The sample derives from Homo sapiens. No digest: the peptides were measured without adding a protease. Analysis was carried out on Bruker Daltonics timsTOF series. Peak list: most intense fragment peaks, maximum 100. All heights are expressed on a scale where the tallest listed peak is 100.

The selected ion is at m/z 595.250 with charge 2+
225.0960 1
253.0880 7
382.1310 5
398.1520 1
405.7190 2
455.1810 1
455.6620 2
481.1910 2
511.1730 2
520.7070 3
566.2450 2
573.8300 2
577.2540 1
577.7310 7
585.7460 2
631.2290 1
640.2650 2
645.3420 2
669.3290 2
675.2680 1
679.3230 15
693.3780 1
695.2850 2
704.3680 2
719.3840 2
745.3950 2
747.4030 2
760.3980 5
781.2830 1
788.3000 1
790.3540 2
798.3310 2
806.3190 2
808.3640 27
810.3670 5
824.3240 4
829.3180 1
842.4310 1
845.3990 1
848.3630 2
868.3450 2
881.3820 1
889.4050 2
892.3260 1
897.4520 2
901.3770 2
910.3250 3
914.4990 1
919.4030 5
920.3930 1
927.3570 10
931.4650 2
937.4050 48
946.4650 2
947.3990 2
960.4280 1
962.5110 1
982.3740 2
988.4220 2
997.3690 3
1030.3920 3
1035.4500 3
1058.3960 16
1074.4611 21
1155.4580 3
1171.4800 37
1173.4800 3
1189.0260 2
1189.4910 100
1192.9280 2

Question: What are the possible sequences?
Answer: DHEEMREML, 99%

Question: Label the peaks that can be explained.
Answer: a2 225.0960, b2 253.0880, b3 382.1310, b7-H2O 2+ 455.1810, b7-NH3 2+ 455.6620, b4 511.1730, y5 679.3230, b6-NH3 781.2830, y6-H2O 790.3540, y6 808.3640, b7-NH3 910.3250, y7-H2O 919.4030, y7-H2O isotope 920.3930, b7 927.3570, y7 937.4050, a8 1030.3920, b8 1058.3960, y8 1074.4611, precursor 1189.4910